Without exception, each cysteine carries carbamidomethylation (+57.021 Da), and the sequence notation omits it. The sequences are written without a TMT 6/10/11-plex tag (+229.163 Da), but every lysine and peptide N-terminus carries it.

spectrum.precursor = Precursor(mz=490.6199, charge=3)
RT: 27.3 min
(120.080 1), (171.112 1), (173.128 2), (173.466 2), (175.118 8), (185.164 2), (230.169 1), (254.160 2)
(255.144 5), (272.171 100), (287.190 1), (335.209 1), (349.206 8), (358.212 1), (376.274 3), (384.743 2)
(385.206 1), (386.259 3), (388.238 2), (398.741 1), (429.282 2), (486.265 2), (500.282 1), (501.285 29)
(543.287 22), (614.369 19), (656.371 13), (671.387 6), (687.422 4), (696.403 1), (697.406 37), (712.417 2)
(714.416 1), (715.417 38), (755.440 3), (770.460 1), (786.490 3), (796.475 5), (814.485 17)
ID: GVDLTVLGVDPR [confident, 99%]
Modified residues: only the fixed ones; Chemical formula: C62[13C]4H113N16[15N]O20; Calculated mass: 1468.8452 Da; Matched intensity: 89%; Backbone bonds with an ion: 10 of 11; Taxon: Chaetomium thermophilum; Observed mass: 1468.838 Da
Labelled peaks: 171.112 [int(LG)]; 175.118 [y1]; 230.169 [intact tag]; 254.160 [y2-H2O]; 255.144 [y2-NH3]; 272.171 [y2]; 287.190 [b1]; 385.206 [int(LGVD)]; 386.259 [b2]; 486.265 [y4]; 501.285 [b3]; 543.287 [y5]; 614.369 [b4]; 656.371 [y6]; 687.422 [a5]; 697.406 [b5-H2O]; 715.417 [b5]; 755.440 [y7]; 786.490 [a6]; 796.475 [b6-H2O]; 814.485 [b6]

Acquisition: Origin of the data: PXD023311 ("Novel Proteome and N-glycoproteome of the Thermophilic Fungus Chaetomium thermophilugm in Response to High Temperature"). Species sampled: Thermochaetoides thermophila. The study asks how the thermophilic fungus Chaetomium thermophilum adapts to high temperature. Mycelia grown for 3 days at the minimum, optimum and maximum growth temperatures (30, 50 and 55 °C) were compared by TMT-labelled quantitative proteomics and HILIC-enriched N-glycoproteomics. Experimental condition: strain: CGMCC 3.17990; material: mycelium; medium: CCM medium; time: 3 days growth; temperature: 30, 50 and 55 °C mixed in one TMT set; fraction: 7. Digestion protease: trypsin. Acquisition: HCD on Q Exactive Plus.